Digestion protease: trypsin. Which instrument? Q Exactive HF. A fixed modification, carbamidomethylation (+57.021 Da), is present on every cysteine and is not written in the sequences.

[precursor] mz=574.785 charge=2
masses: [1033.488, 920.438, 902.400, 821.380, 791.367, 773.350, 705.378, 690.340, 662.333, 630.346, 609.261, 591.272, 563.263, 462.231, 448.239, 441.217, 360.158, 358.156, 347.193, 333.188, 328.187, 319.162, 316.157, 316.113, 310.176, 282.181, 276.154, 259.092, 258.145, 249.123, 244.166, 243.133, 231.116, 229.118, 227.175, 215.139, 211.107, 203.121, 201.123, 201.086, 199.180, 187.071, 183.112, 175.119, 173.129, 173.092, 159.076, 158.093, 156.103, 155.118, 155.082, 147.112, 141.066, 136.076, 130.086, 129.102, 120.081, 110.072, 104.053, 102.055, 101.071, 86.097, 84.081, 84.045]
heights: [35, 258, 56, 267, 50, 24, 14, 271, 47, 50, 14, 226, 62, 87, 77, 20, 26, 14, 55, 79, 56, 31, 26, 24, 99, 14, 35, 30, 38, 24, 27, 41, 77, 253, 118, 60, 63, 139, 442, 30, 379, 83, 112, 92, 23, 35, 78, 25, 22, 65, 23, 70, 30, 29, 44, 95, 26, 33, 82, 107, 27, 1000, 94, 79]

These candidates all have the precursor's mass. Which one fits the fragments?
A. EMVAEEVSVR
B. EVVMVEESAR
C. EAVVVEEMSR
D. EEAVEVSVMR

B; EVVMVEESAR. The number of matched b and y ions is 2 for A, 8 for B, 2 for C and 2 for D.

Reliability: firm, 99%
Fragment assignments:
immonium E-H2O: 84.05
a1: 102.06
immonium M: 104.05
internal-SA-H2O: 141.07
y1-NH3: 158.09
internal-SA: 159.08
y1: 175.12
a2: 201.12
internal-VM-CO: 203.12
b2-H2O: 211.11
b2: 229.12
internal-VM: 231.12
internal-EE: 259.09
b3-H2O: 310.18
y3-NH3: 316.16
b3: 328.19
y3: 333.19
internal-MVE: 360.16
b4-H2O: 441.22
y4: 462.23
y5: 591.27
y6: 690.34
y7: 821.38
Likely interfering peptide: ILEEVDTAEK [z=2] - y1 147.11, b2 227.18, y2 276.15, y3 347.19, y4 448.24, y5 563.26, y6 662.33